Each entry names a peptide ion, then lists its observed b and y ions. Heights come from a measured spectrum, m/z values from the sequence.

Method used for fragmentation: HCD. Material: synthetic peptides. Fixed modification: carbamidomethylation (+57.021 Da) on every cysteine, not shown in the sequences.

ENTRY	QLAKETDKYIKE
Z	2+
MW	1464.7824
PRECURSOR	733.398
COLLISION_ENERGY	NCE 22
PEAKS
[242.150, 10] b2
[276.155, 34] y2
[313.187, 12] b3
[552.303, 11] y4
[659.872, 100] b11^2
[669.369, 14] y11^2
[680.398, 22] y5
[786.399, 15] b7
[896.472, 11] y7
[1025.515, 10] y8
[1153.610, 14] y9
[1190.642, 29] b10
[1224.647, 11] y10
END

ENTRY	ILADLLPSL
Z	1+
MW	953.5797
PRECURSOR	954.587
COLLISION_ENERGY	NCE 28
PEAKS
[219.134, 1] y2
[227.175, 13] b2
[298.213, 3] b3
[316.187, 34] y3
[413.239, 60] b4
[429.271, 17] y4
[526.324, 100] b5
[639.408, 32] b6
[728.419, 1] y7
[736.460, 1] b7
[823.492, 1] b8
END

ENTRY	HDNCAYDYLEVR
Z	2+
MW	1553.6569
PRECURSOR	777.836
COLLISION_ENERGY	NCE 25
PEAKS
[175.119, 16] y1
[253.093, 100] b2
[274.187, 50] y2
[367.136, 16] b3
[403.230, 9] y3
[516.314, 7] y4
[527.167, 19] b4
[576.724, 1] b9^2
[598.204, 16] b5
[679.377, 54] y5
[709.306, 2] y11^2
[761.267, 16] b6
[794.404, 22] y6
[876.294, 46] b7
[957.468, 31] y7
[1028.505, 27] y8
[1039.357, 9] b8
[1152.442, 9] b9
[1188.535, 24] y9
[1281.484, 30] b10
[1302.578, 75] y10
[1380.552, 7] b11
[1417.605, 44] y11
END